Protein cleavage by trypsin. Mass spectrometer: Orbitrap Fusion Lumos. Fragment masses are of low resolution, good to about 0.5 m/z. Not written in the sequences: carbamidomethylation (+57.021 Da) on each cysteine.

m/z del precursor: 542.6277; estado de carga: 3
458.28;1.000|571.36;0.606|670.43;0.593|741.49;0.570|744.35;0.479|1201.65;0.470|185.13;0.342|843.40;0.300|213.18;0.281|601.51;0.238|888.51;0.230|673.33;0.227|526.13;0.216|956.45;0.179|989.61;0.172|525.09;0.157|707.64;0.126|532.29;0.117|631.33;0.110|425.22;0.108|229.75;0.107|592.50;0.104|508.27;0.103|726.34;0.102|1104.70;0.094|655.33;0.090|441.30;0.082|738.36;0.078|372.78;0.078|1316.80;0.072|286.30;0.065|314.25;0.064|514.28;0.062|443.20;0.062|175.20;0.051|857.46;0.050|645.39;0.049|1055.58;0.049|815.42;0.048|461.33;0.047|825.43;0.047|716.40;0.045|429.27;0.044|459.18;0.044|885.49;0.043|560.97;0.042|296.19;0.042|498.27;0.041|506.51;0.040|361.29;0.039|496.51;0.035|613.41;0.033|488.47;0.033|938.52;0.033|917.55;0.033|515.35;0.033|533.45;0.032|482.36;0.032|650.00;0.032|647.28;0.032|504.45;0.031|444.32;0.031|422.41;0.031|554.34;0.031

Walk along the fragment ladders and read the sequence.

The neutral mass is 1624.861 Da for the 3+ precursor at m/z 542.6277.

The y-ion series, read from the C-terminus, with a start of 19.018 (water plus a proton):
y1 175.20: +156.18 = R
y2 361.29: +186.09 = W
y3 458.28: +96.99 = P
y4 571.36: +113.08 = L/I
y5 670.43: +99.07 = V
y6 741.49: +71.06 = A
y7 888.51: +147.02 = F
y8 989.61: +101.10 = T
y9 1104.70: +115.09 = D
y10 1201.65: +96.95 = P
y11 1316.80: +115.15 = D
Remaining mass between the last y ion and MH+: 309.07 = a gap, not read here

Take a proton (1.007) as the start and read the b series from the N-terminus:
b2 213.18: +212.17 = a gap that may be D + P, or L/I + V (this step gives no order)
b4 425.22: +212.04 = a gap that may be D + P, or L/I + V (this step gives no order)
b 738.36: +313.14 = a gap, not read here
b 885.49: +147.13 = F
b 956.45: +70.96 = A
b 1055.58: +99.13 = V

Between the cleavages of b 213.18 and y 1316.80, by the precursor mass: 96.90 = P

That gives [212.17]PDPDTFAVLPWR; these steps do not settle the rest. I and L are not distinguished.

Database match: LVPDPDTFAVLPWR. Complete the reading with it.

212.17: LV, 212.152 by calculation
Total: 1624.861 Da calculated, 1624.861 Da from the precursor.

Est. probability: 99%
Annotated peaks:
y1	175.20
y2	361.29
y3	458.28
y3 2+	229.75
y4	571.36
y4 2+	286.30
y5	670.43
y6	741.49
y7	888.51
y8	989.61
y9	1104.70
y10	1201.65
y10 2+	601.51
y11	1316.80
y12 2+	707.64
b2	213.18
b4	425.22
b7	738.36
b8	885.49
b8 2+	443.20
b9	956.45
b10	1055.58
b13 2+	726.34
y3-NH3	441.30
y4-NH3	554.34
y10-H2O 2+	592.50
b9-H2O	938.52
a2	185.13
y3 isotope	459.18